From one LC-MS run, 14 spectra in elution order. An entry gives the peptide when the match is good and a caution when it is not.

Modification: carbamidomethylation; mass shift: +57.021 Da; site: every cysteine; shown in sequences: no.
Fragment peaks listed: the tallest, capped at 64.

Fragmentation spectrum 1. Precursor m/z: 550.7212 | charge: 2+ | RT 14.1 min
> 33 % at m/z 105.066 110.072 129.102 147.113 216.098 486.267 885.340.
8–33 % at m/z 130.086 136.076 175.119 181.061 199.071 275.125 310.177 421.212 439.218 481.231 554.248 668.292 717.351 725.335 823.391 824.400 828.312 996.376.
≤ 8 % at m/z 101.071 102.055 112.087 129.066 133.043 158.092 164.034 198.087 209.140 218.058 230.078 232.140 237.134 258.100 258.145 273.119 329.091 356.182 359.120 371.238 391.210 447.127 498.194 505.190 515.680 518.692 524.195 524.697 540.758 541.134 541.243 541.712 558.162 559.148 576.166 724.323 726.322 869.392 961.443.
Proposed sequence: SQGCNDEYK
Assignment confidence: high, 99%
Elemental formula: C43H65N13O19S
Theoretical neutral mass: 1099.4240 Da
Species: Homo sapiens
Order not fixed by the main ion series: S1-Q2
Ion assignments: 147.113: y1 | 310.177: y2 | 439.218: y3 | 554.248: y4 | 668.292: y5 | 828.312: y6 | 885.340: y7 | 216.098: b2 | 273.119: b3 | 129.102: y1-H2O | 130.086: y1-NH3 | 421.212: y3-H2O | 996.376: y8-NH3 | 498.194: y8-H2O 2+ | 198.087: b2-H2O | 199.071: b2-NH3 | 541.712: precursor-H2O 2+ | 218.058: int(GC) | 230.078: int(ND) | 359.120: int(NDE) | 447.127: int(GCND) | 101.071: imm. Q | 102.055: imm. E | 133.043: imm. C(cam) | 136.076: imm. Y

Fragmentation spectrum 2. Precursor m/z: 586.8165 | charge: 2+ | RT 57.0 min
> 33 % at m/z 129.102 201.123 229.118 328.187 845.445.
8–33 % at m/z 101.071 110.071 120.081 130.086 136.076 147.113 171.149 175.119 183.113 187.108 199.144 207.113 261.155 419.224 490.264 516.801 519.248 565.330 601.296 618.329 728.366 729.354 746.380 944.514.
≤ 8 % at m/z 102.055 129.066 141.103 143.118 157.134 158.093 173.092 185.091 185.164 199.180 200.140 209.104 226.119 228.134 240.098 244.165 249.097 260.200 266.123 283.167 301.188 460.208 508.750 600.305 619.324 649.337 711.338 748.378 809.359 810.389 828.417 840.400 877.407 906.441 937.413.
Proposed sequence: DLVVQQAGTNK
Assignment confidence: high, 99%
Elemental formula: C49H85N15O18
Theoretical neutral mass: 1171.6197 Da
Species: Homo sapiens
Order not fixed by the main ion series: D1-L2, G8-T9
Ion assignments: 147.113: y1 | 261.155: y2 | 419.224: y4 | 490.264: y5 | 746.380: y7 | 845.445: y8 | 944.514: y9 | 229.118: b2 | 328.187: b3 | 129.102: y1-H2O | 130.086: y1-NH3 | 600.305: y6-H2O | 601.296: y6-NH3 | 728.366: y7-H2O | 729.354: y7-NH3 | 828.417: y8-NH3 | 201.123: a2 | 129.066: int(AG) | 171.149: int(VV-CO) | 199.144: int(VV) | 200.140: int(VQ-CO) | 228.134: int(VQ) | 101.071: imm. Q

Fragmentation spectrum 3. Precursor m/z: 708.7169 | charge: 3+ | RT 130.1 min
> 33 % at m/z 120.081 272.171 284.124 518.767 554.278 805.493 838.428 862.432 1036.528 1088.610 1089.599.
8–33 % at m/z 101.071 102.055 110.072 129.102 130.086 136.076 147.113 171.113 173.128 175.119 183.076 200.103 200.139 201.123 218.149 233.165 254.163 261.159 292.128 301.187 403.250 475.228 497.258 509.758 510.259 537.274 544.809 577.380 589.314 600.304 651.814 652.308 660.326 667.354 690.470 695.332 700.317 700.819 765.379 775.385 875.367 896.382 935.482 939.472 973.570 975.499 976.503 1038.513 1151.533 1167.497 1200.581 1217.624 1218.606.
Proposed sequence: PRPIILDPADPTGNLGHNAR
Assignment confidence: high, 99%
Elemental formula: C92H150N30O28
Theoretical neutral mass: 2123.1236 Da
Species: Homo sapiens
Order not fixed by the main ion series: P1-R2, P3-I5, P8-D10, G13-L15, H17-A19
Ion assignments: 175.119: y1 | 497.258: y4 | 554.278: y5 | 838.428: y8 | 939.472: y9 | 1036.528: y10 | 518.767: y10 2+ | 660.326: y13 2+ | 254.163: b2 | 577.380: b5 | 690.470: b6 | 805.493: b7 | 403.250: b7 2+ | 1088.610: b10 | 544.809: b10 2+ | 509.758: y10-H2O 2+ | 510.259: y10-NH3 2+ | 651.814: y13-NH3 2+ | 765.379: y15-H2O 2+ | 171.113: int(LG) | 284.124: int(DPA) | 110.072: imm. H

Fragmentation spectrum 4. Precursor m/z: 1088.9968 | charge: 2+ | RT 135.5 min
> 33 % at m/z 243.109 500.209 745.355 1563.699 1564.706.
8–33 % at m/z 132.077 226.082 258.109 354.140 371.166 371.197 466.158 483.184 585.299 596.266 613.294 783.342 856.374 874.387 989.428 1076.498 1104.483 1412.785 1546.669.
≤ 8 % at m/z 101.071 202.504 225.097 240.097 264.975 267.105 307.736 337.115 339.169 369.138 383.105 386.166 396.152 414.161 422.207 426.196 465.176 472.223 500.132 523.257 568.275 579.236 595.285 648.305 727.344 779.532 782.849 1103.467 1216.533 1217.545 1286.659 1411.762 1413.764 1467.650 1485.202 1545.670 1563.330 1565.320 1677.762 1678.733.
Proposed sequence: NQQEIPSYLN[+0.9840]DEPPEGSMK
Assignment confidence: low, 55%
Other candidates: NQQEIPSYLNDEPPEGSMK selected as M+1 (very low, 35%)
Species: Homo sapiens
Ion assignments, assuming the first: 422.207: y4 | 648.305: y6 | 745.355: y7 | 874.387: y8 | 989.428: y9 | 1217.545: y11 | 1467.650: y13 | 1564.706: y14 | 782.849: y14 2+ | 1677.762: y15 | 243.109: b2 | 371.166: b3 | 500.209: b4 | 613.294: b5 | 727.344: y7-H2O | 856.374: y8-H2O | 1546.669: y14-H2O | 225.097: b2-H2O | 226.082: b2-NH3 | 354.140: b3-NH3 | 483.184: b4-NH3 | 595.285: b5-H2O | 596.266: b5-NH3 | 585.299: a5 | 240.097: int(QE-H2O) | 258.109: int(QE) | 386.166: int(QQE) | 101.071: imm. Q

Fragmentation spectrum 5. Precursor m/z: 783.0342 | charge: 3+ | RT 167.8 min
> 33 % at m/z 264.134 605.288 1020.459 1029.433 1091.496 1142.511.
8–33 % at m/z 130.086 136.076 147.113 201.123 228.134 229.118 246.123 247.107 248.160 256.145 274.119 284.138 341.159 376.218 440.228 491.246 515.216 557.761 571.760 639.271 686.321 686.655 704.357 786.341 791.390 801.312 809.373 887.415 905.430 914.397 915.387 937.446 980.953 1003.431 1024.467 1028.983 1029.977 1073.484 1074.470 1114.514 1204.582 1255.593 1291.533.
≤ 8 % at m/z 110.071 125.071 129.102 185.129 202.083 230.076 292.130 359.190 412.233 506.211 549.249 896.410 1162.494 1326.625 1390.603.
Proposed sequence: DLTDGHFENILADNSVNDQTK selected as M+1
Assignment confidence: fairly high, 90%
Elemental formula: C98H152N28O39
Theoretical neutral mass: 2345.0771 Da
Species: Homo sapiens
Order not fixed by the main ion series: D1-L2, T3-H6
Ion assignments: 147.113: y1 | 248.160: y2 | 376.218: y3 | 491.246: y4 | 246.123: y4 2+ | 605.288: y5 | 704.357: y6 | 791.390: y7 | 905.430: y8 | 1020.459: y9 | 1091.496: y10 | 1204.582: y11 | 229.118: b2 | 639.271: b6 | 786.341: b7 | 915.387: b8 | 1029.433: b9 | 515.216: b9 2+ | 1142.511: b10 | 571.760: b10 2+ | 1255.593: b11 | 1326.625: b12 | 129.102: y1-H2O | 130.086: y1-NH3 | 359.190: y3-NH3 | 887.415: y8-H2O | 1003.431: y9-NH3 | 1073.484: y10-H2O | 1074.470: y10-NH3 | 506.211: b9-H2O 2+ | 201.123: a2 | 1114.514: a10 | 185.129: int(LA) | 202.083: int(NS) | 228.134: int(NI) | 230.076: int(DN) | 110.071: imm. H

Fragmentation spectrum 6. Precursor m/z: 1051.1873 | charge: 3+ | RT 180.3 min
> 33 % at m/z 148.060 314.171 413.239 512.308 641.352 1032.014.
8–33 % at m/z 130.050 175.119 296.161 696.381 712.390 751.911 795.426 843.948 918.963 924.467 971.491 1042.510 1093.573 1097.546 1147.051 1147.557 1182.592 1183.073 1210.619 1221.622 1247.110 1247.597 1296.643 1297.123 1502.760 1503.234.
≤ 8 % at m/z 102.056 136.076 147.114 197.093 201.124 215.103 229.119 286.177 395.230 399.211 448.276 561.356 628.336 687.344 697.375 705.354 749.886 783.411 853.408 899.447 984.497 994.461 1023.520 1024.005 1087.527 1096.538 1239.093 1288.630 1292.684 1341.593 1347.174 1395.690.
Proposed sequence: [+42.0106]-M[+15.9949]ATVVVEATEPEPSGSIANPAASTSPSLSHR
Assignment confidence: fairly high, 90%
Elemental formula: C132H215N37O50S
Theoretical neutral mass: 3150.5139 Da
Species: Homo sapiens
Order not fixed by the main ion series: M1-V5, P11-E12, P13-I17, A18-N19, P20-A22, S23-T24, P26-L28, S29-H30
Ion assignments: 175.119: y1 | 399.211: y3 | 696.381: y6 | 783.411: y7 | 971.491: y9 | 1210.619: y12 | 1395.690: y14 | 918.963: y19 2+ | 1032.014: y21 2+ | 1096.538: y22 2+ | 1147.051: y23 2+ | 1182.592: y24 2+ | 1247.110: y25 2+ | 1296.643: y26 2+ | 1087.527: y22-H2O 2+ | 197.093: b2-CH4SO | 795.426: b8-CH4SO | 102.056: imm. E | 1147.557: y23 2+ iso1

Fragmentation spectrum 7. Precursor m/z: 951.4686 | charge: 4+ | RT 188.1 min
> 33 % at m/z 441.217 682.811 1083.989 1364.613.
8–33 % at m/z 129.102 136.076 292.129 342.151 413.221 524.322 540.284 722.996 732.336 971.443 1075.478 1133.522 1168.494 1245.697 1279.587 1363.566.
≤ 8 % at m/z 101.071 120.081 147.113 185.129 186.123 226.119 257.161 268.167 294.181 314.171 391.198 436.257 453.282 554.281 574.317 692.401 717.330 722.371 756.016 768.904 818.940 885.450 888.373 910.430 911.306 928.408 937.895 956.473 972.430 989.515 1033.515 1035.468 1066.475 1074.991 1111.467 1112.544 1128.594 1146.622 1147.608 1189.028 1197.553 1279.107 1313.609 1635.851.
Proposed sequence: AGKPGLPAPDELVYQVPQSTQEVSGAGRDGECDVFK selected as M+1
Assignment confidence: fairly high, 90%
Elemental formula: C164H257N45O57S
Theoretical neutral mass: 3800.8316 Da
Species: Homo sapiens
Order not fixed by the main ion series: A1-K3, P4-L6, P7-A8, P9-E11, S19-V34
Ion assignments: 147.113: y1 | 294.181: y2 | 971.443: y18 2+ | 1035.468: y19 2+ | 1083.989: y20 2+ | 722.996: y20 3+ | 1133.522: y21 2+ | 756.016: y21 3+ | 1197.553: y22 2+ | 1279.107: y23 2+ | 257.161: b3 | 524.322: b6 | 692.401: b8 | 1033.515: b11 | 1146.622: b12 | 1245.697: b13 | 768.904: b15 2+ | 1635.851: b16 | 129.102: y1-H2O | 1074.991: y20-H2O 2+ | 1075.478: y20-NH3 2+ | 1189.028: y22-NH3 2+ | 120.081: b3-H2O 2+ | 1128.594: b12-H2O | 101.071: a2 | 186.123: int(GK) | 226.119: int(PQ) | 268.167: int(PGL) | 292.129: int(YQ) | 391.198: int(VYQ) | 436.257: int(PGLPA) | 554.281: int(PDELV) | 136.076: imm. Y

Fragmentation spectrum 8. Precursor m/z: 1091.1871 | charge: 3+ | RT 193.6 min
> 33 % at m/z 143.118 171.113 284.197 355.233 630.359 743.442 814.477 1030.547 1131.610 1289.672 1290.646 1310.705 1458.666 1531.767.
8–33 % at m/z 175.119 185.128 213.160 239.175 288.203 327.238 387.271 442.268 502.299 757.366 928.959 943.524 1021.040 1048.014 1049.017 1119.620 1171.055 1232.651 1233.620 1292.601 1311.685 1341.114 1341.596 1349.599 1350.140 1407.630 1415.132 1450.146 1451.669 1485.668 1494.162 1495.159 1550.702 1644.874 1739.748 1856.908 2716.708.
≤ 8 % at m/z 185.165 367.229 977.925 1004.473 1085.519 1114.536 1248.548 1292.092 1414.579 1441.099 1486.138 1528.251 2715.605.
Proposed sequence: AVLASMDNENMHTPDIGGQGTTSEAIQDVIR selected as M+1
Assignment confidence: fairly high, 90%
Elemental formula: C134H220N40O51S2
Theoretical neutral mass: 3269.5293 Da
Species: Homo sapiens
Order not fixed by the main ion series: A1-V2, N8-M11, H12-T13, P14-D15, G17-Q19
Ion assignments: 175.119: y1 | 288.203: y2 | 387.271: y3 | 502.299: y4 | 630.359: y5 | 743.442: y6 | 814.477: y7 | 943.524: y8 | 1030.547: y9 | 1131.610: y10 | 1232.651: y11 | 1289.672: y12 | 1531.767: y15 | 1644.874: y16 | 1856.908: y18 | 928.959: y18 2+ | 1048.014: y20 2+ | 1292.092: y24 2+ | 1349.599: y25 2+ | 1415.132: y26 2+ | 1458.666: y27 2+ | 1494.162: y28 2+ | 1550.702: y29 2+ | 171.113: b2 | 284.197: b3 | 355.233: b4 | 442.268: b5 | 1739.748: b16 | 1341.114: y25-NH3 2+ | 1450.146: y27-NH3 2+ | 1485.668: y28-NH3 2+ | 143.118: a2 | 327.238: a4 | 185.128: int(LA) | 185.165: int(VL-CO) | 213.160: int(VL) | 1292.601: y24 2+ iso1

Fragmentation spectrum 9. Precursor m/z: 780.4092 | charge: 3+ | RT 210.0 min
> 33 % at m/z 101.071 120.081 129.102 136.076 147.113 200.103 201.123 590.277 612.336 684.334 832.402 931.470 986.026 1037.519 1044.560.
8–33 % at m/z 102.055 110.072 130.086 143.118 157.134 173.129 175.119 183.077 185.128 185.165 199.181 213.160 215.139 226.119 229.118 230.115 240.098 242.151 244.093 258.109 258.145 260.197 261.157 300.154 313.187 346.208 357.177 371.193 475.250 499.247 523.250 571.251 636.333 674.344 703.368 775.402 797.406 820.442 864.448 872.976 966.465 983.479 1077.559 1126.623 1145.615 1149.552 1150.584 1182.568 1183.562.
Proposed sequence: AQIADLPAGSSGNILVELDEAQK
Assignment confidence: high, 99%
Elemental formula: C100H167N27O37
Theoretical neutral mass: 2338.2016 Da
Species: Homo sapiens
Order not fixed by the main ion series: A1-Q2, A4-D5, P7-N13, A21-Q22
Ion assignments: 147.113: y1 | 346.208: y3 | 475.250: y4 | 590.277: y5 | 703.368: y6 | 832.402: y7 | 931.470: y8 | 1044.560: y9 | 864.448: y17 2+ | 200.103: b2 | 313.187: b3 | 499.247: b5 | 612.336: b6 | 1182.568: b13 | 129.102: y1-H2O | 130.086: y1-NH3 | 258.145: y2-NH3 | 183.077: b2-NH3 | 226.119: int(PAG) | 300.154: int(IAD) | 101.071: imm. Q | 102.055: imm. E | 1183.562: b13 iso1

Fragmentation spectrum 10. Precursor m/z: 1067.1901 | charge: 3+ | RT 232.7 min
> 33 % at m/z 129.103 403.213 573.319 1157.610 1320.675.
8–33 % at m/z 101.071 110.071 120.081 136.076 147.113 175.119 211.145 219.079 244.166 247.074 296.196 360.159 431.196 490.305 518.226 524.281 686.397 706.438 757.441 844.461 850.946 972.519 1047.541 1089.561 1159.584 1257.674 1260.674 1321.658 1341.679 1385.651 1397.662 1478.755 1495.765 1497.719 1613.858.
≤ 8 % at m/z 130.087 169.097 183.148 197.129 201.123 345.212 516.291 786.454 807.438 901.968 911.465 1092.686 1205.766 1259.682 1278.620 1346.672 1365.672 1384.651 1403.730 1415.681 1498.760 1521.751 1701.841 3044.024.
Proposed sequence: DMLASPSTSGQLSQFGASLYGQQSALGLPMR selected as M+1
Assignment confidence: medium, 80%
Other candidates: DMLASPSTSGQLSQ[+0.9840]FGASLYGQQSALGLPMR (very low, 5%); DMLASPSTSGQ[+0.9840]LSQFGASLYGQQSALGLPMR (very low, 5%)
Species: Homo sapiens
Ion assignments, assuming the first: 175.119: y1 | 403.213: y3 | 516.291: y4 | 573.319: y5 | 686.397: y6 | 757.441: y7 | 844.461: y8 | 972.519: y9 | 1157.610: y11 | 1320.675: y12 | 247.074: b2 | 360.159: b3 | 431.196: b4 | 518.226: b5 | 1385.651: b14-H2O | 219.079: a2 | 183.148: int(LP-CO) | 201.123: int(LS) | 211.145: int(LP) | 101.071: imm. Q | 120.081: imm. F | 136.076: imm. Y

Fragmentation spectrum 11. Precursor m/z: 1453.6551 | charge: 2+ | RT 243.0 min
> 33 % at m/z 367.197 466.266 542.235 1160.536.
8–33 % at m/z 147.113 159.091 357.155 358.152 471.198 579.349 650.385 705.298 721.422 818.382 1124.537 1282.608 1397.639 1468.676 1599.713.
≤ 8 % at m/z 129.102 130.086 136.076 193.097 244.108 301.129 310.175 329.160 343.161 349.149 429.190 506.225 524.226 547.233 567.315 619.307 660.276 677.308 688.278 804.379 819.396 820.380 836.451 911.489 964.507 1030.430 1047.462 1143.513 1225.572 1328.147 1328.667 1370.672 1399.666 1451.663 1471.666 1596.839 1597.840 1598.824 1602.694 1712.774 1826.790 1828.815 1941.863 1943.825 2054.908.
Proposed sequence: [+42.0106]-M[+15.9949]AGWNAYIDNLMADGTCQDAAIVGYK
Assignment confidence: fairly high, 90%
Elemental formula: C125H188N32O42S3
Theoretical neutral mass: 2905.2721 Da
Species: Homo sapiens
Order not fixed by the main ion series: M1-I8, D9-L11
Ion assignments: 147.113: y1 | 310.175: y2 | 367.197: y3 | 466.266: y4 | 579.349: y5 | 650.385: y6 | 721.422: y7 | 836.451: y8 | 964.507: y9 | 1124.537: y10 | 1225.572: y11 | 1282.608: y12 | 1397.639: y13 | 1468.676: y14 | 1599.713: y15 | 1941.863: y18 | 129.102: y1-H2O | 130.086: y1-NH3 | 244.108: int(GW) | 301.129: int(WN) | 343.161: int(IDN) | 349.149: int(NAY) | 358.152: int(GWN) | 429.190: int(AGWN) | 506.225: int(YIDN) | 136.076: imm. Y | 159.091: imm. W

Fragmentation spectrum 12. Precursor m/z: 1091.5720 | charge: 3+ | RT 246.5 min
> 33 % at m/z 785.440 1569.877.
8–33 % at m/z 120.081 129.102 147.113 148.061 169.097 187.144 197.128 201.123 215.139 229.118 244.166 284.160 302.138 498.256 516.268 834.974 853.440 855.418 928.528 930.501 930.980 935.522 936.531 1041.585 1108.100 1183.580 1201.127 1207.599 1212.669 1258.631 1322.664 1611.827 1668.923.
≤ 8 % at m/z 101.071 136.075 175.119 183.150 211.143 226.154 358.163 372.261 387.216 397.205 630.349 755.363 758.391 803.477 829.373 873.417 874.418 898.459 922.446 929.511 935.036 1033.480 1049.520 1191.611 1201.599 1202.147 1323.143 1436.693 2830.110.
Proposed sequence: LTSVDLEDWMDVSLVPAFNVLGQAGSGVKPK
Assignment confidence: fairly high, 90%
Elemental formula: C147H234N36O46S
Theoretical neutral mass: 3271.6799 Da
Species: Homo sapiens
Order not fixed by the main ion series: L1-T2, S3-D5, W9-V12, S13-L14, P16-L21, G22-V28
Ion assignments: 147.113: y1 | 244.166: y2 | 372.261: y3 | 928.528: y10 | 1569.877: y16 | 785.440: y16 2+ | 1668.923: y17 | 834.974: y17 2+ | 935.036: y19 2+ | 1322.664: y25 2+ | 215.139: b2 | 516.268: b5 | 758.391: b7 | 873.417: b8 | 129.102: y1-H2O | 226.154: y2-H2O | 197.128: b2-H2O | 284.160: b3-H2O | 498.256: b5-H2O | 855.418: b8-H2O | 187.144: a2 | 169.097: int(PA) | 201.123: int(SL) | 229.118: int(DL) | 358.163: int(DLE) | 101.071: imm. Q | 120.081: imm. F | 874.418: b8 iso1

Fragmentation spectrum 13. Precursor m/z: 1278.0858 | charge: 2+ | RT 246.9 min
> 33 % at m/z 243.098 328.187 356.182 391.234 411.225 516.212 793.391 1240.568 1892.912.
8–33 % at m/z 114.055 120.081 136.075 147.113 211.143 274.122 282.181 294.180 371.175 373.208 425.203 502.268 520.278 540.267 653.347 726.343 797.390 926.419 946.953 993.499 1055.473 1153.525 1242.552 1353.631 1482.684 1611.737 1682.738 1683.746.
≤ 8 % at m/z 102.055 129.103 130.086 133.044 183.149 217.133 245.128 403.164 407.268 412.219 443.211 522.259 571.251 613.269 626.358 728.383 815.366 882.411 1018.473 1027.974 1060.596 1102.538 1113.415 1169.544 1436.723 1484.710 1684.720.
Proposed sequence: [+42.0106]-M[+15.9949]AELCPLAEELSCSICLEPFK
Assignment confidence: high, 99%
Elemental formula: C109H175N25O37S4
Theoretical neutral mass: 2554.1464 Da
Species: Homo sapiens
Order not fixed by the main ion series: M1-C5, P6-A8, S14-I15, C16-L17
Ion assignments: 147.113: y1 | 294.180: y2 | 391.234: y3 | 520.278: y4 | 793.391: y6 | 993.499: y8 | 1153.525: y9 | 1240.568: y10 | 1353.631: y11 | 1482.684: y12 | 1611.737: y13 | 1892.912: y16 | 946.953: y16 2+ | 129.103: y1-H2O | 130.086: y1-NH3 | 502.268: y4-H2O | 1018.473: y17-NH3 2+ | 926.419: b8-H2O | 1055.473: b9-H2O | 183.149: int(PL-CO) | 211.143: int(PL) | 217.133: int(PF-CO) | 245.128: int(PF) | 274.122: int(LC) | 282.181: int(PLA) | 371.175: int(LCP) | 403.164: int(ELC) | 411.225: int(PLAE) | 443.211: int(LAEE) | 540.267: int(PLAEE) | 653.347: int(PLAEEL) | 102.055: imm. E | 120.081: imm. F | 133.044: imm. C(cam)

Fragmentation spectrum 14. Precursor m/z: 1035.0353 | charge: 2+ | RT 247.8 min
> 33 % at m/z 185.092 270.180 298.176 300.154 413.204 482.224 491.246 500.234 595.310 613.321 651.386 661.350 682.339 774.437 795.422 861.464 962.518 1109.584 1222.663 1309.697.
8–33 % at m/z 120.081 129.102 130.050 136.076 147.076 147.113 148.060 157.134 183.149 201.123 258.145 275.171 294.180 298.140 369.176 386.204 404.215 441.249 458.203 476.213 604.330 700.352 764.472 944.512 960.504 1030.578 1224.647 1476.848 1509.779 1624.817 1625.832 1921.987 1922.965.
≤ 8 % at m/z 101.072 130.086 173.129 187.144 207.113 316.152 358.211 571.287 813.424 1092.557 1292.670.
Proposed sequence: [+42.0106]-M[+15.9949]AALDSLSLFTSLGLSEQK
Assignment confidence: fairly high, 90%
Elemental formula: C90H149N21O32S
Theoretical neutral mass: 2068.0398 Da
Species: Homo sapiens
Order not fixed by the main ion series: M1-L7
Ion assignments: 147.113: y1 | 275.171: y2 | 404.215: y3 | 491.246: y4 | 604.330: y5 | 661.350: y6 | 774.437: y7 | 861.464: y8 | 962.518: y9 | 1109.584: y10 | 1222.663: y11 | 1309.697: y12 | 1922.965: b18 | 129.102: y1-H2O | 130.086: y1-NH3 | 258.145: y2-NH3 | 386.204: y3-H2O | 944.512: y9-H2O | 1092.557: y10-NH3 | 1292.670: y12-NH3 | 298.140: int(LDS-H2O) | 300.154: int(ALD) | 316.152: int(LDS) | 101.072: imm. Q | 120.081: imm. F

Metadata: In terms of species, the sample is from Homo sapiens. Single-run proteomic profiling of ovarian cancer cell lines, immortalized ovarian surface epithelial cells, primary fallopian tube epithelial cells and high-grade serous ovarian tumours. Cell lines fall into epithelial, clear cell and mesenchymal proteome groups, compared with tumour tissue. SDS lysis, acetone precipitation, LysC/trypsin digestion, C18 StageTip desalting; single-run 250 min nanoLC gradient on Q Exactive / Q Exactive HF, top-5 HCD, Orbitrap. Sample details: material: cell line; strain: DOV13. The digesting enzyme was trypsin. Which fragmentation method? HCD.